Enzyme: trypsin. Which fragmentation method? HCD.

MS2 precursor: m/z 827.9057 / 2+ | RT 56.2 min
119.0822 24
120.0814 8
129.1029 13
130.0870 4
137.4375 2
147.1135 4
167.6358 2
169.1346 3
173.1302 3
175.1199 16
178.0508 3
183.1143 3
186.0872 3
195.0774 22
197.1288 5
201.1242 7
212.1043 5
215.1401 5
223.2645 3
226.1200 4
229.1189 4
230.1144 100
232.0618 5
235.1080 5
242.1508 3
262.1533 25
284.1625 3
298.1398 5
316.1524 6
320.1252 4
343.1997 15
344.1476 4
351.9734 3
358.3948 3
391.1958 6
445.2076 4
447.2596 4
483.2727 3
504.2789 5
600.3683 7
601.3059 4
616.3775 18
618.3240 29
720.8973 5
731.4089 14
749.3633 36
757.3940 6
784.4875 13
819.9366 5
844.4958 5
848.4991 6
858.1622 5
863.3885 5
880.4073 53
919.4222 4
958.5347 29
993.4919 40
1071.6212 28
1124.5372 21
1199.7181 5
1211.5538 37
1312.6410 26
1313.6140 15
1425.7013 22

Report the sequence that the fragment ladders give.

For the precursor at m/z 827.9057 in charge state 2+, the neutral mass is 1653.797 Da.

y series, C-terminal residue first, counted from water plus a proton (19.018):
y1 175.1199: +156.1021 = R
y2 262.1533: +87.0334 = S
y3 391.1958: +129.0425 = E
y4 504.2789: +113.0831 = L/I
y5 618.3240: +114.0451 = N
y6 749.3633: +131.0393 = M
y7 880.4073: +131.0440 = M
y8 993.4919: +113.0846 = L/I
y9 1124.5372: +131.0453 = M
y10 1211.5538: +87.0166 = S
y12 1425.7013: +214.1475 = a gap, perhaps L/I + T
What is left from the last y ion to MH+: 229.10 = a gap, perhaps Q + T

b series, reading in from the N-terminus, initial value a proton (1.007):
b2 230.1144: +229.1071 = a gap, perhaps Q + T
b3 343.1997: +113.0853 = L/I

The complement of y 1211.5538 lies 101.06 from b 343.1997: T

Partial sequence: [229.1071]LTSMLMMNLESR. Each L may be isoleucine.

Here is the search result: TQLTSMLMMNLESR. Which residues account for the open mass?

TQ accounts for the 229.1071 gap (calc. 229.106).
Its calculated mass is 1653.789 Da, and the precursor gives 1653.797.

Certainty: near certain
Ions assigned:
m/z 175.1199: y1
m/z 197.1288: int LT-H2O
m/z 212.1043: b2-H2O
m/z 215.1401: int LT
m/z 230.1144: b2
m/z 242.1508: int QL
m/z 262.1533: y2
m/z 343.1997: b3
m/z 391.1958: y3
m/z 504.2789: y4
m/z 601.3059: y5-NH3
m/z 618.3240: y5
m/z 749.3633: y6
m/z 757.3940: b7-H2O
m/z 863.3885: y7-NH3
m/z 880.4073: y7
m/z 993.4919: y8
m/z 1124.5372: y9
m/z 1211.5538: y10
m/z 1425.7013: y12